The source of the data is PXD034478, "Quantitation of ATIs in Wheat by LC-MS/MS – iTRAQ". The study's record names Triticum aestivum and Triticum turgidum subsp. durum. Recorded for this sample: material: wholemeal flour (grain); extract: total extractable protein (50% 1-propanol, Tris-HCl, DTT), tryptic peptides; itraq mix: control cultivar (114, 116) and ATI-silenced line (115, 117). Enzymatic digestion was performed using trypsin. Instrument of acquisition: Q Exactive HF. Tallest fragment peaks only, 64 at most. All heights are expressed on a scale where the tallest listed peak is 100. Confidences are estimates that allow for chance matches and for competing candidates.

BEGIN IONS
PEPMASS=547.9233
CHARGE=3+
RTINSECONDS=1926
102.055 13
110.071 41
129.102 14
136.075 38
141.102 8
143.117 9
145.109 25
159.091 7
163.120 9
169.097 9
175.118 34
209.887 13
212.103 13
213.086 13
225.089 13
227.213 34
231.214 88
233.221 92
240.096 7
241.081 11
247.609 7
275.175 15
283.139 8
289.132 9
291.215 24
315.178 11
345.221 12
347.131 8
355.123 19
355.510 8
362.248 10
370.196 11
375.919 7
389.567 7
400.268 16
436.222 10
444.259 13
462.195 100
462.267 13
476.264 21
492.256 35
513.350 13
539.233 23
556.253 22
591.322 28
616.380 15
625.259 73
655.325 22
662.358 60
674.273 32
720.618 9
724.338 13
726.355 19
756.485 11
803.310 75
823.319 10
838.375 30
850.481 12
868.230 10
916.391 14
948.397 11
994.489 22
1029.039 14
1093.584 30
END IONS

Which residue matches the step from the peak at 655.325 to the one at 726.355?
Gap of 71.030 observed, consistent with residue mass 71.037 for alanine (A).

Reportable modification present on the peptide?
Yes. Reportable: an iTRAQ 4-plex tag on the N-terminus and oxidation on M11.

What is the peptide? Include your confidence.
{"(itraq4)-DSDPDELAVYM(ox)AR": "confident"}

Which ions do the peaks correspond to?
y1 at 175.118, y4 at 556.253, y5 at 655.325, y6 at 726.355, b3 at 462.195, b5 at 674.273, b6 at 803.310, b7 at 916.391, y4-CH4SO at 492.256, y4-NH3 at 539.233, y5-CH4SO at 591.322, y6-CH4SO at 662.358, imm. E at 102.055, imm. Y at 136.075, cleaved tag at 145.109

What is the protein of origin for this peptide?
NADH:flavin oxidoreductase/NADH oxidase N-terminal domain-containing protein (TRITD_2Bv1G156000, A0A9R1PR63, Triticum turgidum), residues 236 to 248; it is shared, with other genes numbering 3.

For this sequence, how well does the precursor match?
The m/z calculates to 547.9231, so the error is +0.4 ppm.

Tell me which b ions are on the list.
b3, b5, b6 and b7.

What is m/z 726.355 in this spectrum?
m/z 726.355 is assigned as y6, that is, the last 6 residues (AVYMAR), charge 1+.